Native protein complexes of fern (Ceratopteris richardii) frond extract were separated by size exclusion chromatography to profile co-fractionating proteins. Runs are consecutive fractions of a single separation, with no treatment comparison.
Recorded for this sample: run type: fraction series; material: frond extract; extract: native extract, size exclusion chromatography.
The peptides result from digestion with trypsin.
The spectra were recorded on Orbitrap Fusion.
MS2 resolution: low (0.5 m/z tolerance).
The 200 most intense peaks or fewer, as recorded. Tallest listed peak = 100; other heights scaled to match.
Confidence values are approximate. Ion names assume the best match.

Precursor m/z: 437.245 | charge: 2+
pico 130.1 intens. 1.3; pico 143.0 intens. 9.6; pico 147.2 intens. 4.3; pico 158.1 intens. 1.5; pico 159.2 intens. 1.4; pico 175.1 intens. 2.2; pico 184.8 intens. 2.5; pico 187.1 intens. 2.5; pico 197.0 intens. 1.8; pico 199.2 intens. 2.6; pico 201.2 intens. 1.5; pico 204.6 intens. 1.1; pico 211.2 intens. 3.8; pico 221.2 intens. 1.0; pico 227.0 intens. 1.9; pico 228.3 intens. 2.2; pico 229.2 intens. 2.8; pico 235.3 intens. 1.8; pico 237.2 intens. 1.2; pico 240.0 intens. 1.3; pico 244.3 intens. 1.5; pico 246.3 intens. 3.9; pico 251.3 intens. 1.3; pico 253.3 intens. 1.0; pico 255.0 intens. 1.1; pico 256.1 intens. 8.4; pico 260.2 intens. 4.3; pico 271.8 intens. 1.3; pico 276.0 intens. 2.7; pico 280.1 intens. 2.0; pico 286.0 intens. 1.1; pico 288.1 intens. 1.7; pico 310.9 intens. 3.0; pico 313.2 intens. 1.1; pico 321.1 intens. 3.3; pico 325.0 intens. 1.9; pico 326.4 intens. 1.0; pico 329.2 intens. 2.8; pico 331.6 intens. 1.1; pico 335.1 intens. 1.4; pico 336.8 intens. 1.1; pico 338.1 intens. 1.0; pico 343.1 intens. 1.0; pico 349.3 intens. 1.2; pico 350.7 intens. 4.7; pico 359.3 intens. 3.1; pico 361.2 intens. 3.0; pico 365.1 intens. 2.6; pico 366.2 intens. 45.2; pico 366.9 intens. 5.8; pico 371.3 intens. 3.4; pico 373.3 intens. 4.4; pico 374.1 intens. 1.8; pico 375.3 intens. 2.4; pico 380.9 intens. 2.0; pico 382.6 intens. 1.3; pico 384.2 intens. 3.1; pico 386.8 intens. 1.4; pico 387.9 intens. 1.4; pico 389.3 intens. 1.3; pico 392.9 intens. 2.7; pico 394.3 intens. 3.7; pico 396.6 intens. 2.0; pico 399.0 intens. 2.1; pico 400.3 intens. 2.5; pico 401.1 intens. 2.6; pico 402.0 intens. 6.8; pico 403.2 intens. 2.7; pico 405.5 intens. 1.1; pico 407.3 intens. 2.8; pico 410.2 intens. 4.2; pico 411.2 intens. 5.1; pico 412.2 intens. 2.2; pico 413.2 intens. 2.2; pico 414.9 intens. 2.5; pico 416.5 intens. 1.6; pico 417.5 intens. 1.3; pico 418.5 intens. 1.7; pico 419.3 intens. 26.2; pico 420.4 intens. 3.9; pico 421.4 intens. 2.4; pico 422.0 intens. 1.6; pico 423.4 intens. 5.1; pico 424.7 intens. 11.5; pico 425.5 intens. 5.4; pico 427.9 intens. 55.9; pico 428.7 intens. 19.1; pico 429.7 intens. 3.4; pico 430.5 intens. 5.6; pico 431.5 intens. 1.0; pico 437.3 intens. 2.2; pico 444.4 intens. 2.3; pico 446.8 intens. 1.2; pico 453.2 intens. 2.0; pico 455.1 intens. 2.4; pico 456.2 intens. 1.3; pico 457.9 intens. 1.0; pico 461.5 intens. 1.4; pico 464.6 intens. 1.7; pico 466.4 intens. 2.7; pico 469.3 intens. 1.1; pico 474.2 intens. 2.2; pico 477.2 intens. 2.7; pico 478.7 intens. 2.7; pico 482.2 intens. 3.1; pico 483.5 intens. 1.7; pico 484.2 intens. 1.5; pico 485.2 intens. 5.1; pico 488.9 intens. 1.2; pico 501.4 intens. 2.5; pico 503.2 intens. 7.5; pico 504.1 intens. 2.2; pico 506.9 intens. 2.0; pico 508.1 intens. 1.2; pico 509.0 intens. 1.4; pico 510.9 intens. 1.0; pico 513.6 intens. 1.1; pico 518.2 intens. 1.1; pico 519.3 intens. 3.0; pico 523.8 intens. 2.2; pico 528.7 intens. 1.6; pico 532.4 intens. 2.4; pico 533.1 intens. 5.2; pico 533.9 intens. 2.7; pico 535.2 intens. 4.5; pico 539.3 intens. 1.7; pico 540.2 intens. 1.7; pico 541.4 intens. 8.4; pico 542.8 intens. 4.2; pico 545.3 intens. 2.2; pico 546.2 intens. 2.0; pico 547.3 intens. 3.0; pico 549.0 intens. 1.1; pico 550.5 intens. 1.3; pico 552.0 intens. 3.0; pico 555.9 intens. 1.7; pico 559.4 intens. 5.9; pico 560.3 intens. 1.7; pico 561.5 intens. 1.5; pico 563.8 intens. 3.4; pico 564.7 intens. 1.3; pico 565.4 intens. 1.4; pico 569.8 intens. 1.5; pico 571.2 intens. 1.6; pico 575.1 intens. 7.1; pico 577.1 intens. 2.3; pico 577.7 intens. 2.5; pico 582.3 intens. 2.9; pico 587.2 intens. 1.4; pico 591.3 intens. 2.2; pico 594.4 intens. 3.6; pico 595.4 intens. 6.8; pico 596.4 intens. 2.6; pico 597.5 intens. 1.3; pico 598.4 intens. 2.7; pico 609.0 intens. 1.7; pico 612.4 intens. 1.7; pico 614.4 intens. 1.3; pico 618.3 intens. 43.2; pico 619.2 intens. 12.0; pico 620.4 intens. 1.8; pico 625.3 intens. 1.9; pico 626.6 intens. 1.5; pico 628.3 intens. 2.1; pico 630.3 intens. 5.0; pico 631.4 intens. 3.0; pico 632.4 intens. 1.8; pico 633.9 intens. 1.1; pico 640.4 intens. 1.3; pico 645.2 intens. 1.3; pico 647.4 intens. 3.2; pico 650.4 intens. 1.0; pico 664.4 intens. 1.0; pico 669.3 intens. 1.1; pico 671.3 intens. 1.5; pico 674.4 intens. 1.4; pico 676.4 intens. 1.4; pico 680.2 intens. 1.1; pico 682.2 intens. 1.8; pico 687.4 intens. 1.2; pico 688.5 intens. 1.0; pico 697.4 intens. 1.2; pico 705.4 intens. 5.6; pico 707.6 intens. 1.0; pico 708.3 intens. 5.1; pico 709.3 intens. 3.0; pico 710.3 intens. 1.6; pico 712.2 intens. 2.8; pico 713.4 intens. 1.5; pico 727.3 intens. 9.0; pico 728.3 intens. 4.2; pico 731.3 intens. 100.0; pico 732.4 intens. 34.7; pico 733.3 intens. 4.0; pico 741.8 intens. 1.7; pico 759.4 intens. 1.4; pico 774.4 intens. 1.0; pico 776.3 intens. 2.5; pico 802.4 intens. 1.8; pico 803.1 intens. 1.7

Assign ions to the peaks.
- y4, 503.2
- y5, 618.3
- y6, 731.3
- y6++, 366.2
- b2, 143.0
- b3, 256.1
- b6, 628.3
- b7, 727.3
- p-H2O++, 427.9
- y4 iso1, 504.1
- y5 iso1, 619.2
- b7 iso1, 728.3
- y6 iso1, 732.4

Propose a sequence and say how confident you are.
AAIDAWVK [99%]

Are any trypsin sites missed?
None present.